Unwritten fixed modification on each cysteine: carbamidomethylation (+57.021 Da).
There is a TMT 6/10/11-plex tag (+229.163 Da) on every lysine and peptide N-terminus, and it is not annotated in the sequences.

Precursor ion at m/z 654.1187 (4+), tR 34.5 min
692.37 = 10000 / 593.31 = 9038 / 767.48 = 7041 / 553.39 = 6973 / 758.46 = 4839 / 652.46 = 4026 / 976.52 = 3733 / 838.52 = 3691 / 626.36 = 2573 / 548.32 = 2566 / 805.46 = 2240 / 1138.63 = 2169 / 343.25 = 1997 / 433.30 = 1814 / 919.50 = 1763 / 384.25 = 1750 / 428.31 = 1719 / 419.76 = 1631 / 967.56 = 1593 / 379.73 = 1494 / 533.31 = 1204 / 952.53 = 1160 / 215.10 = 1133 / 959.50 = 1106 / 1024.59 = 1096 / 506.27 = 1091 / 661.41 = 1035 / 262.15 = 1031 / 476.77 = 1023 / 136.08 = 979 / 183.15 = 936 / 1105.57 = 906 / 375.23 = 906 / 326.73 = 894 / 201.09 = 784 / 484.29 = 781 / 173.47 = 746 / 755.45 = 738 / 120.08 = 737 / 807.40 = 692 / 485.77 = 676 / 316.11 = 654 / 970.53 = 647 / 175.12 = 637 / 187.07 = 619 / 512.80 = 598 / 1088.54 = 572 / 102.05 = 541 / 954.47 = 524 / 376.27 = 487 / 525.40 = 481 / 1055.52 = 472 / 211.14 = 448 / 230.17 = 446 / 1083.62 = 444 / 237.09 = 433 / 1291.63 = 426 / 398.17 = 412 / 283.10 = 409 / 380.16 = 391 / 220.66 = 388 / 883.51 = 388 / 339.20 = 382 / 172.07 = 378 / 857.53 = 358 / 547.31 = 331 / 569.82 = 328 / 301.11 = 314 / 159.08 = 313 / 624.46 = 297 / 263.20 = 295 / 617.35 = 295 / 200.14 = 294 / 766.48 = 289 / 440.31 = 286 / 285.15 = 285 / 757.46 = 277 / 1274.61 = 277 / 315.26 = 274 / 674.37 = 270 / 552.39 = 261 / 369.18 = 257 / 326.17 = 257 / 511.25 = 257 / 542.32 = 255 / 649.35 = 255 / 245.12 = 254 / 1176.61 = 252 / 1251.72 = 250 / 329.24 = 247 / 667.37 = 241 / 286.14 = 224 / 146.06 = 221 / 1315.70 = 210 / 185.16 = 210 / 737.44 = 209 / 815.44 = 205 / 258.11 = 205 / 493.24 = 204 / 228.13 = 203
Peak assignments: [(376.27, "y1 +K"), (433.30, "y2 +G"), (548.32, "y3 +D"), (661.41, "y4 +L"), (758.46, "y5 +P"), (379.73, "y5++"), (857.53, "y6 +V"), (329.24, "b1 +V"), (428.31, "b2 +V"), (755.45, "b5 +PET"), (883.51, "b6 +Q"), (970.53, "b7 +S"), (1083.62, "b8 +I"), (737.44, "b5-H2O"), (952.53, "b7-H2O"), (1315.70, "b10-H2O"), (102.05, "E immonium"), (120.08, "F immonium"), (136.08, "Y immonium"), (230.17, "cleaved tag")]
Candidates, best first:
#1 VVPETQSIYSFYLVPLDGK - firm
Modified residues: only the fixed ones
Precursor error: -1.9 ppm
Backbone bonds with an ion: 12 of 18
Precursor neutral mass: 2612.446 Da

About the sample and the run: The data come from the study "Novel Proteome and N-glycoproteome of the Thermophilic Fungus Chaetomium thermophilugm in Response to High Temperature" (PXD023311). The biological source of the sample is Thermochaetoides thermophila. Recorded for this sample: strain: CGMCC 3.17990; material: mycelium; medium: CCM medium; time: 3 days growth; temperature: 30, 50 and 55 °C mixed in one TMT set; fraction: 14. Digestion protease: trypsin. Fragmentation: HCD; instrument: Q Exactive Plus.